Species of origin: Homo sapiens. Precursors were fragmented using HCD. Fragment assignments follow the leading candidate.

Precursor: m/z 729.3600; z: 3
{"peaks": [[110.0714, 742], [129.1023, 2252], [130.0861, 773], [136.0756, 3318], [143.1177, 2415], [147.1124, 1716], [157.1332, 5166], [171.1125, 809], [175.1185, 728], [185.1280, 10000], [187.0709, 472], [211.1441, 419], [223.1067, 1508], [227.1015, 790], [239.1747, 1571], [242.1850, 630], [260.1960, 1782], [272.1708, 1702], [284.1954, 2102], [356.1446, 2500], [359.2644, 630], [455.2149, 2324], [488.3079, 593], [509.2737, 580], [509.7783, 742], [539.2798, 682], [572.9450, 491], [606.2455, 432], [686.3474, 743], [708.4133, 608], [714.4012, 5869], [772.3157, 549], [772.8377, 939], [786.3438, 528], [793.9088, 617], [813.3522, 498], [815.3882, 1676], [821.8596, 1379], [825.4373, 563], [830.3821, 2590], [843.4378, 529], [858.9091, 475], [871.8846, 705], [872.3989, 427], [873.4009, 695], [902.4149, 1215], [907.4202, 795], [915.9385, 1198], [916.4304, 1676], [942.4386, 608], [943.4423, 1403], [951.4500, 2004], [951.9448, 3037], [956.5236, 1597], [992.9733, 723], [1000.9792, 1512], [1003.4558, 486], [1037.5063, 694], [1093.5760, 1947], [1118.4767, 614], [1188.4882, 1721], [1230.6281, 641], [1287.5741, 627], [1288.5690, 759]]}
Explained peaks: 147.1124 -> y1, 260.1960 -> y2, 359.2644 -> y3, 488.3079 -> y4, 714.4012 -> y6, 843.4378 -> y7, 956.5236 -> y8, 1093.5760 -> y9, 1230.6281 -> y10, 858.9091 -> y14++, 916.4304 -> y15++, 951.9448 -> y16++, 185.1280 -> b2, 284.1954 -> b3, 129.1023 -> y1-H2O, 130.0861 -> y1-NH3, 242.1850 -> y2-H2O, 825.4373 -> y7-H2O, 907.4202 -> y15-H2O++, 943.4423 -> y16-NH3++, 992.9733 -> y17-NH3++, 157.1332 -> a2, 143.1177 -> AV-CO internal, 171.1125 -> AV internal, 187.0709 -> AD internal, 227.1015 -> EP internal, 356.1446 -> EPE internal, 455.2149 -> PEEV internal, 110.0714 -> Imm-H
Call: IAVADEN[Deamidated]QNHHLEPEEVLK [about even]; IAVADENQ[Deamidated]NHHLEPEEVLK [less likely]; IAVADENQN[Deamidated]HHLEPEEVLK [less likely]
The site of the modification is ambiguous.
Protein: 45 kDa calcium-binding protein (SDF4, Q9BRK5)
Protein's organism: Homo sapiens
Precursor neutral mass: 2185.058 Da